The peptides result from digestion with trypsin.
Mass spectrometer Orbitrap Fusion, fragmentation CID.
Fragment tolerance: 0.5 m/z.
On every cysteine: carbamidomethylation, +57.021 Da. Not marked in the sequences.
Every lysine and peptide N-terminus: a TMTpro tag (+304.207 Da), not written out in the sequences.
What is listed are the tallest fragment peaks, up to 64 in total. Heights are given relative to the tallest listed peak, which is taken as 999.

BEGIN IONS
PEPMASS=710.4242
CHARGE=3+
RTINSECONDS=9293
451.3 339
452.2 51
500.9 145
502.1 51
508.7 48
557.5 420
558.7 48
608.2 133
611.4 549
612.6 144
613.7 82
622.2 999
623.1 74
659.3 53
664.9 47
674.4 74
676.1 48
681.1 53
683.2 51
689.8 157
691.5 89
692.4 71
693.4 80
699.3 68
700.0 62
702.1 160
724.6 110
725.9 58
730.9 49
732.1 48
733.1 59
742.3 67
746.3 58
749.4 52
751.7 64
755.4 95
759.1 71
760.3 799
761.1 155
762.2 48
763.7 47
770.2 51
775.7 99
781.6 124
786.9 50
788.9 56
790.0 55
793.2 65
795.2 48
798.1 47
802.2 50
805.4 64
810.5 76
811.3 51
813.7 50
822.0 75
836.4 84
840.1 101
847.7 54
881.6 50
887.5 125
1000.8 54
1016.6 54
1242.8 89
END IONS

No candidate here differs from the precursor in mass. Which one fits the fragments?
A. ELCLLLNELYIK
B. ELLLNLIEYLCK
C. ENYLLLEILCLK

Option: B; peptide: ELLLNLIEYLCK.

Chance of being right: 99%
Matched peaks: 451.3 y1, 452.2 y1+i, 500.9 b6(2+), 557.5 b7(2+), 611.4 y2, 612.6 y2+i, 622.2 y7(2+) or b8(2+), 724.6 y3, 760.3 b10(2+), 840.1 b11(2+), 887.5 y4 or b5, 1000.8 b6, 1016.6 y5, 1242.8 b8 or y7